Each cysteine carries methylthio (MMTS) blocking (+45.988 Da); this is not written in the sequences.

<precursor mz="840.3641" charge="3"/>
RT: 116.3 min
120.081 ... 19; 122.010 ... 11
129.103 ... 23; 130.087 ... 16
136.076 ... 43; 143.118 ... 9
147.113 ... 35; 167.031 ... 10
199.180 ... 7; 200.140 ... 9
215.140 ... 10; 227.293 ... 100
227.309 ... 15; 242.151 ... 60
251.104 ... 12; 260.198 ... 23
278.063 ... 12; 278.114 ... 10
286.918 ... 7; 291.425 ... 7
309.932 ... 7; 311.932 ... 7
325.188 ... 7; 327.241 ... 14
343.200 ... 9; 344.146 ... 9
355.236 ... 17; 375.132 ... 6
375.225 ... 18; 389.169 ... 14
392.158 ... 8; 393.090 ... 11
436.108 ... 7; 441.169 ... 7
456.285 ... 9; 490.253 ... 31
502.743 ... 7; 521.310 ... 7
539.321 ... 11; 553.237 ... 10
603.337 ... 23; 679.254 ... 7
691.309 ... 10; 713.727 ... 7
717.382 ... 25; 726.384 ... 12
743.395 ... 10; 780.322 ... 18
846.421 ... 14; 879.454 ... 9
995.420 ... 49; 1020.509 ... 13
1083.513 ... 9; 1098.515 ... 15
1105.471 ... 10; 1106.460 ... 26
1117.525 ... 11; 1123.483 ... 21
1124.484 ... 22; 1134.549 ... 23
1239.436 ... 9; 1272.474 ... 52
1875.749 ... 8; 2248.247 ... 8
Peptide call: AGLLTTADYNNLCQCENLDDIK
Reliability: fairly confident, 90%
Mods: only the fixed ones
Calculated mass: 2518.0848 Da
Cleavages seen: 16 of 21
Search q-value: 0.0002
Measured neutral mass: 2518.070 Da
Stretches of unproven order: A1-L3, T6-D8, Y9-N10
Peak identities: 242.151 is b3, 1272.474 is y10, 995.420 is y8, 136.076 is imm(Y), 147.113 is y1, 490.253 is y4, 1106.460 is y9-NH3, 717.382 is y6, 1134.549 is b11, 129.103 is y1-H2O, 603.337 is y5, 260.198 is y2, 1124.484 is y9 isotope, 1123.483 is y9, 375.225 is y3, 355.236 is b4, 130.087 is y1-NH3, 389.169 is TTAD internal, 327.241 is a4, 846.421 is y7, 1020.509 is b10, 278.063 is CQ internal, 1117.525 is b11-NH3, 539.321 is b6-H2O, 393.090 is CEN internal, 278.114 is YN internal, 215.140 is LT internal, 553.237 is y9-H2O 2+, 743.395 is b8, 1105.471 is y9-H2O, 456.285 is b5, 344.146 is LDD internal, 392.158 is YNN internal

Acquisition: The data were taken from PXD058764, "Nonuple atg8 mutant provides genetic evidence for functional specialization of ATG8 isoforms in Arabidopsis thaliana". Derived from Arabidopsis thaliana. Experimental condition: strain: Col-0; material: seedlings, 7-day-old; extract: streptavidin pull-down of biotinylated proteins, on-bead trypsin digest. The proteins were cleaved with trypsin. Recorded with HCD fragmentation (instrument: Orbitrap Exploris 480).